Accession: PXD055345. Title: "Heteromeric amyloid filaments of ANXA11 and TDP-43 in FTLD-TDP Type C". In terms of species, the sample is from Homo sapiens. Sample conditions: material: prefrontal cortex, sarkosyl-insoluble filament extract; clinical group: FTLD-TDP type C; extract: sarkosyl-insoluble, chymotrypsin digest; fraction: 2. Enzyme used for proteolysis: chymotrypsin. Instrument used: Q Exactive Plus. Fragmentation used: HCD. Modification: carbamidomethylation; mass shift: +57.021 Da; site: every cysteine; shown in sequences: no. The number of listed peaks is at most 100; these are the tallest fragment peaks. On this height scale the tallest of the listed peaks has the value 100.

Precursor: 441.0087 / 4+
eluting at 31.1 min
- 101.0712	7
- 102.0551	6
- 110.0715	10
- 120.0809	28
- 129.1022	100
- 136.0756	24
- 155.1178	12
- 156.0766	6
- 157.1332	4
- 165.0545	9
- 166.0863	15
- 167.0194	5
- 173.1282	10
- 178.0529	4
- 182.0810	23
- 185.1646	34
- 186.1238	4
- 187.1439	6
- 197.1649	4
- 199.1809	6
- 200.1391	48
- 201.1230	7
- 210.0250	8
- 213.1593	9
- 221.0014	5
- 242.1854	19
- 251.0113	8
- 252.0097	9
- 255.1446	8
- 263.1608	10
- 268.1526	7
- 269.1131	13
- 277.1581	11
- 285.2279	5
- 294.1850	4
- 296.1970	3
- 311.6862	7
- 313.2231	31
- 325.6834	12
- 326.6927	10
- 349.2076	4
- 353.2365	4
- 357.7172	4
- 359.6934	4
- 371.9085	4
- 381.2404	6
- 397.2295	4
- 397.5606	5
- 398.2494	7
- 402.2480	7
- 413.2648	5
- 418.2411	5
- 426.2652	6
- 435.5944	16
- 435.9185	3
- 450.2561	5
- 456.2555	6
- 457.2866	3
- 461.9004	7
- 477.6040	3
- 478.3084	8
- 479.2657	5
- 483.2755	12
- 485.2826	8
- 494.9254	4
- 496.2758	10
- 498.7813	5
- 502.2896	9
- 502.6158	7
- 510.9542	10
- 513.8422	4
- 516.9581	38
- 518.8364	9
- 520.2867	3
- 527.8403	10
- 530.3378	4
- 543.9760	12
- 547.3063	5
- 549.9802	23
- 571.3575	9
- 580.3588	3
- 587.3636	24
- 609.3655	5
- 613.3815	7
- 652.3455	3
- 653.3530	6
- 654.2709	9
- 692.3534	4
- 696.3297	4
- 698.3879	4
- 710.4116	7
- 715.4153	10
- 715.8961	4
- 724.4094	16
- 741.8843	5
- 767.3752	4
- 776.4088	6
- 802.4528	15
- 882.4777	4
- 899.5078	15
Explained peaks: [(402.2480, "y4+"), (530.3378, "y5+ +K"), (587.3636, "y6+ +G"), (294.1850, "y6++"), (715.4153, "y7+ +Q"), (802.4528, "y8+ +S"), (268.1526, "y8+++"), (899.5078, "y9+ +P"), (450.2561, "y9++"), (498.7813, "y10++ +P"), (547.3063, "y11++ +P"), (724.4094, "y14++ +PRT"), (483.2755, "y14+++"), (516.9581, "y15+++ +T"), (549.9802, "y16+++ +V"), (213.1593, "b2+ +IV"), (543.9760, "b16+++"), (698.3879, "y7-NH3+"), (882.4777, "y9-NH3+"), (715.8961, "y14-NH3++"), (296.1970, "b3-H2O+"), (185.1646, "a2+"), (456.2555, "TPRT internal"), (101.0712, "Imm-Q")]
Peptide: IVTPRTPPPSQGKGRGL, probability 99%
Chemical formula: C77H133N25O22; Calculated monoisotopic mass: 1760.0057 Da; Error: -0.0 ppm; Backbone bonds with an ion: 12 of 16; From protein: Myelin basic protein (MBP, P02686); Position in protein: 227-243; Specificity: one end was not made by the enzyme; Residues whose order the peaks leave open: P4-T6, G14-G16